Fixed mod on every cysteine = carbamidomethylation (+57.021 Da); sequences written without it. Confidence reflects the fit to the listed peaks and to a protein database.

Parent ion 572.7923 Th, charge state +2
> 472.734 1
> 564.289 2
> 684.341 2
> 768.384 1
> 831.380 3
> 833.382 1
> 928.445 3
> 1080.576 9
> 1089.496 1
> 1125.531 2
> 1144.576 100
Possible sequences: {"K[+72.0211]LM[+15.9949]SEHGVR": "40%", "other": "60%"}
Neutral mass: 1143.570 Da
Explained peaks:
> 472.734 1 "y8^2"
> 564.289 2 "p-NH3^2"
> 684.341 2 "y6"
> 768.384 1 "n/a"
> 831.380 3 "y7"
> 833.382 1 "n/a"
> 928.445 3 "n/a"
> 1080.576 9 "n/a"
> 1089.496 1 "n/a"
> 1125.531 2 "n/a"
> 1144.576 100 "p"

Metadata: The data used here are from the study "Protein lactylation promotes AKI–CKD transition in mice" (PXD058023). Taxonomy: Mus musculus. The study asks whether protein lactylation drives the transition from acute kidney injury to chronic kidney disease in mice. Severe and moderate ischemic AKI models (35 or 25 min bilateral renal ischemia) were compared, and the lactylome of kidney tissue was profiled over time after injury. Recorded for this sample: material: kidney. The protease used was trypsin. The mass spectrometer used for acquisition was timsTOF Pro. Fragment m/z values are singly charged equivalents where a charge could be assigned, and as recorded otherwise.